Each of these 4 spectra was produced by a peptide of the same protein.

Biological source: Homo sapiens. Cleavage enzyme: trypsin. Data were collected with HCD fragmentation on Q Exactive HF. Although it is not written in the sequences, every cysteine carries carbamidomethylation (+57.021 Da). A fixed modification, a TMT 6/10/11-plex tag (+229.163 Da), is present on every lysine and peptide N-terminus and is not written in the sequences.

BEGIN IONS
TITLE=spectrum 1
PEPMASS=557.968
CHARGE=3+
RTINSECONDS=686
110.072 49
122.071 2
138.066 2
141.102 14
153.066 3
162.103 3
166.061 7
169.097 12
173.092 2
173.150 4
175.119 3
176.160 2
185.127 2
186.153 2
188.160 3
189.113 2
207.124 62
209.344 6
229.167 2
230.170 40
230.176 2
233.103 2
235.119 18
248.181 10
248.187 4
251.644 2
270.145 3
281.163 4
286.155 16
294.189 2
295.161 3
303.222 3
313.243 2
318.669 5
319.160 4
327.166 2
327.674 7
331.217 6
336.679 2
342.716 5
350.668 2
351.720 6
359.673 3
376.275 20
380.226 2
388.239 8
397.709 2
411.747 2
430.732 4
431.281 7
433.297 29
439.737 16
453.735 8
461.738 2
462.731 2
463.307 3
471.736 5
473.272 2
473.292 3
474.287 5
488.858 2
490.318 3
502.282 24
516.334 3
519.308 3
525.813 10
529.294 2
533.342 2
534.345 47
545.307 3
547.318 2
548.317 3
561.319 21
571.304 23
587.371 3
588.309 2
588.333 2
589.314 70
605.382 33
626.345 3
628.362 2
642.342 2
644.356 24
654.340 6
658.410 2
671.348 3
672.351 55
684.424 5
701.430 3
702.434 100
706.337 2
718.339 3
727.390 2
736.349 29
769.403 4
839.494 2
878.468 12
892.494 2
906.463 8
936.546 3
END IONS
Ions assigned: 376.275 y1 | 433.297 y2 | 534.345 y3 | 605.382 y4 | 702.434 y5 | 351.720 y5^2 | 839.494 y6 | 936.546 y7 | 671.348 y11^2 | 331.217 b1 | 388.239 b2 | 502.282 b3 | 589.314 b4 | 736.349 b5 | 516.334 y3-18 | 587.371 y4-18 | 294.189 y4-18^2 | 684.424 y5-18 | 342.716 y5-18^2 | 571.304 b4-18 | 672.351 b5-64 | 718.339 b5-18 | 769.403 b6-64 | 906.463 b7-64 | 303.222 a1 | 474.287 a3 | 561.319 a4 | 141.102 internal PA-28 | 169.097 internal PA | 173.092 internal AT | 207.124 internal PH-28 | 235.119 internal PH | 270.145 internal PAT | 327.166 internal PATG | 110.072 imm H | 230.170 intact tag
First choice: TGNSM[+15.9949]PHPATGK
Match confidence: high
Not ruled out: n/a

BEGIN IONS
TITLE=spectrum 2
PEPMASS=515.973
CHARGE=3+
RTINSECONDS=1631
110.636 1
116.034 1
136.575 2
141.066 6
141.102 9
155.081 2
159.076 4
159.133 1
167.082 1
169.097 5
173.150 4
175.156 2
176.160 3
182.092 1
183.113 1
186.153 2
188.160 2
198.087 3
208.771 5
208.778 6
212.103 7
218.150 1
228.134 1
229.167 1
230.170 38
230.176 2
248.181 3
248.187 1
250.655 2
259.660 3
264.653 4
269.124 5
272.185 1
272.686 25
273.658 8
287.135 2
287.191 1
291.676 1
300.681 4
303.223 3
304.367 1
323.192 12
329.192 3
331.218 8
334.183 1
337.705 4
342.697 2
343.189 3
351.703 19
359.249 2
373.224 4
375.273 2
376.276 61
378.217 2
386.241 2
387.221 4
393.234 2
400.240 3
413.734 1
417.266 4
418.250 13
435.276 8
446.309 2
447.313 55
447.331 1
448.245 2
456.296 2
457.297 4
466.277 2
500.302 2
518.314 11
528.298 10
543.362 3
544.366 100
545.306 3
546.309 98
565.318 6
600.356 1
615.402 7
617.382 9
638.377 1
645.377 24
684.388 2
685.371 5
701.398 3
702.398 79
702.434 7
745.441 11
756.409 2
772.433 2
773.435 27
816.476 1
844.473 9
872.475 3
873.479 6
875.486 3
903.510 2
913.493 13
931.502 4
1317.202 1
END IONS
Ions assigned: 376.276 y1 | 447.313 y2 | 544.366 y3 | 272.686 y3^2 | 615.402 y4 | 702.434 y5 | 331.218 b1 | 418.250 b2 | 546.309 b3 | 645.377 b4 | 702.398 b5 | 773.435 b6 | 844.473 b7 | 931.502 b8 | 359.249 y1-17 | 400.240 b2-18 | 528.298 b3-18 | 684.388 b5-18 | 685.371 b5-17 | 756.409 b6-17 | 913.493 b8-18 | 303.223 a1 | 518.314 a3 | 617.382 a4 | 745.441 a6 | 816.476 a7 | 903.510 a8 | 141.066 internal AS-18 | 141.102 internal AP-28 | 159.076 internal AS | 169.097 internal AP | 228.134 internal QV | 287.135 internal GAAS | 230.170 intact tag
First choice: TSQVGAASAPAK
Match confidence: high
Not ruled out: n/a

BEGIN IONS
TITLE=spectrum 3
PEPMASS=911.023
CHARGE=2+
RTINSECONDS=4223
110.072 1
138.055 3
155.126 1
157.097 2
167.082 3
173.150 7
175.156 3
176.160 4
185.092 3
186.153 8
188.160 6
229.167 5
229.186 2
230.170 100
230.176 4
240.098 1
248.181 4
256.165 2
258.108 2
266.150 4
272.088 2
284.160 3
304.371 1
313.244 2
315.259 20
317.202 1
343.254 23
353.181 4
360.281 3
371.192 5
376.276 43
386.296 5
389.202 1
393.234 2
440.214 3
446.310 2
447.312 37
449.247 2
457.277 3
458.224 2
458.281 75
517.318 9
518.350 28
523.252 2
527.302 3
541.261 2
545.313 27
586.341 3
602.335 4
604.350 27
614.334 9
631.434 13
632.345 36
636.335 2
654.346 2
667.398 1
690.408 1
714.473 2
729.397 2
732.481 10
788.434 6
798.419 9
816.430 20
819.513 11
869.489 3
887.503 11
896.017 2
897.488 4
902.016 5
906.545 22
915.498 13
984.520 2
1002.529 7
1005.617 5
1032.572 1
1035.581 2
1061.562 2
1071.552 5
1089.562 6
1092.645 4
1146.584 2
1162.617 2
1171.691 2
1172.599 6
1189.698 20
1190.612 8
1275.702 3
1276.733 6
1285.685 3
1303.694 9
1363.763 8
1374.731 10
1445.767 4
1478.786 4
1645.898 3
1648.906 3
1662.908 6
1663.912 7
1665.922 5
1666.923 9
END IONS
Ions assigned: 376.276 y1 | 447.312 y2 | 518.350 y3 | 631.434 y4 | 732.481 y5 | 819.513 y6 | 906.545 y7 | 1005.617 y8 | 1092.645 y9 | 1189.698 y10 | 1276.733 y11 | 1363.763 y12 | 1478.786 y13 | 343.254 b1 | 458.281 b2 | 545.313 b3 | 632.345 b4 | 729.397 b5 | 816.430 b6 | 915.498 b7 | 1002.529 b8 | 1089.562 b9 | 1190.612 b10 | 1303.694 b11 | 1374.731 b12 | 1445.767 b13 | 714.473 y5-18 | 1171.691 y10-18 | 527.302 b3-18 | 614.334 b4-18 | 798.419 b6-18 | 897.488 b7-18 | 984.520 b8-18 | 1071.552 b9-18 | 1172.599 b10-18 | 1285.685 b11-18 | 315.259 a1 | 517.318 a3 | 604.350 a4 | 788.434 a6 | 887.503 a7 | 1061.562 a9 | 1162.617 a10 | 1275.702 a11 | 902.016 parent-18^2 | 157.097 internal SP-28 | 167.082 internal SP-18 | 185.092 internal SP | 256.165 internal LAA | 266.150 internal PSV-18 | 284.160 internal PSV | 371.192 internal SPSV | 389.202 internal SSTL | 458.224 internal PSVSS | 230.170 intact tag
First choice: LDSSPSVSSTLAAK
Match confidence: high
Not ruled out: n/a

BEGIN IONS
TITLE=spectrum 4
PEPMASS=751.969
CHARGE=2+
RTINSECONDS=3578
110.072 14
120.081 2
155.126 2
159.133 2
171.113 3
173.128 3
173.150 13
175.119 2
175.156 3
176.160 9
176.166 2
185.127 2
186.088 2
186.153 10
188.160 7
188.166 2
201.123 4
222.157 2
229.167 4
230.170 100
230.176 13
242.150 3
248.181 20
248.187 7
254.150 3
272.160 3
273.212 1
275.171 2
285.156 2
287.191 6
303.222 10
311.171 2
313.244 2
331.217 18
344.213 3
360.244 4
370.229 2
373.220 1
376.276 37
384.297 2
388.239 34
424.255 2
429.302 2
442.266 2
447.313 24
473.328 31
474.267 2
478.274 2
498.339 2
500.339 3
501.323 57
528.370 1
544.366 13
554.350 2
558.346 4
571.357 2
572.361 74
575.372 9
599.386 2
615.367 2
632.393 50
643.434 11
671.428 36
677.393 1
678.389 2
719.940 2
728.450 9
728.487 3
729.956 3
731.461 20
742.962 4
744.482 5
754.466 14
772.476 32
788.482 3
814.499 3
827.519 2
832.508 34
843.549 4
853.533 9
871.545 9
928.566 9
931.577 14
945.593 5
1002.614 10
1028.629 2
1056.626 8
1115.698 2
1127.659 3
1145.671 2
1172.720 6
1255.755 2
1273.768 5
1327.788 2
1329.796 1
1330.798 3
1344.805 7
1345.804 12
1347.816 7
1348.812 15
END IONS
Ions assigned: 376.276 y1 | 447.313 y2 | 575.372 y3 | 632.393 y4 | 731.461 y5 | 832.508 y6 | 931.577 y7 | 1002.614 y8 | 1115.698 y9 | 1172.720 y10 | 331.217 b1 | 388.239 b2 | 501.323 b3 | 572.361 b4 | 671.428 b5 | 772.476 b6 | 871.545 b7 | 928.566 b8 | 1056.626 b9 | 1127.659 b10 | 429.302 y2-18 | 615.367 y4-17 | 814.499 y6-18 | 370.229 b2-18 | 554.350 b4-18 | 754.466 b6-18 | 853.533 b7-18 | 303.222 a1 | 360.244 a2 | 473.328 a3 | 544.366 a4 | 643.434 a5 | 744.482 a6 | 843.549 a7 | 1028.629 a9 | 742.962 parent-18^2 | 171.113 internal GL | 173.128 internal VT-28 | 185.127 internal LA | 186.088 internal GQ | 201.123 internal VT | 242.150 internal GLA | 254.150 internal AVT-18 | 272.160 internal AVT | 285.156 internal VGQ | 230.170 intact tag
First choice: TGLAVTVGQAK
Match confidence: high
Not ruled out: n/a

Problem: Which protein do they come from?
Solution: Treacle protein (TCOF1, Q13428).

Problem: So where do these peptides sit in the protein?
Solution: TGNSMPHPATGK (135-146), TSQVGAASAPAK (368-379), TGLAVTVGQAK (706-716), LDSSPSVSSTLAAK (1225-1238).

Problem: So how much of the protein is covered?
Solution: Together they cover 49 out of 1488 residues (3%).